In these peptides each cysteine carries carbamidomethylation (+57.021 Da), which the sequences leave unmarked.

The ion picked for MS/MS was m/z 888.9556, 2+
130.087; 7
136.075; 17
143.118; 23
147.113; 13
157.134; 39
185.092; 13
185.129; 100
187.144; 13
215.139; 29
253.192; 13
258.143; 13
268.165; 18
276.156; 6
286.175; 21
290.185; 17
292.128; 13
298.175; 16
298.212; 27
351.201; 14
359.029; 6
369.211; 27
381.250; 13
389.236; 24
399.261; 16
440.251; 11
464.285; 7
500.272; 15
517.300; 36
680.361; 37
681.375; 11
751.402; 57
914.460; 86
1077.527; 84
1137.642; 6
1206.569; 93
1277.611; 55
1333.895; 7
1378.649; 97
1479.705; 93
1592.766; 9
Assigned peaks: {"y1 +K": 147.11, "y2 +E": 276.16, "y3 +L": 389.24, "y4 +Q": 517.30, "y5 +Y": 680.36, "y6 +A": 751.40, "y7 +Y": 914.46, "y8 +Y": 1077.53, "y9 +E": 1206.57, "y10 +A": 1277.61, "y11 +T": 1378.65, "y12 +T": 1479.71, "y13 +L": 1592.77, "b2 +LA": 185.13, "b3 +L": 298.21, "b4 +T": 399.26, "y1-NH3": 130.09, "y2-H2O": 258.14, "y4-NH3": 500.27, "b4-H2O": 381.25, "a2": 157.13, "internal LT-CO": 187.14, "internal LT": 215.14, "internal ALT-H2O": 268.17, "internal ALT": 286.18, "internal YQ": 292.13, "immonium Y": 136.08}
Peptide call: LALTTAEYYAYQLEK (0.99)
Monoisotopic mass: 1775.8982 Da
Matched intensity: 86%
Protein's organism: Verticillium dahliae
Observed mass: 1775.897 Da
Residues the ladder does not order: L1-A2

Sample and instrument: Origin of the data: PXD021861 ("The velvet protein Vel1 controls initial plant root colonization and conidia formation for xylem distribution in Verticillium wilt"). Origin (species): Verticillium dahliae JR2. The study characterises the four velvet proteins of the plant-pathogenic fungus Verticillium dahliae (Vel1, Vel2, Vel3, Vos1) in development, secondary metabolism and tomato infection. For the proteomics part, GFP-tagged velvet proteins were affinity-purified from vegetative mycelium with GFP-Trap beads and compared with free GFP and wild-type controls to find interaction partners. The proteins were cleaved with trypsin. Instrument for these spectra: Q Exactive HF. Multiply charged fragments may be listed at their singly charged m/z, since the data were charge-deconvoluted.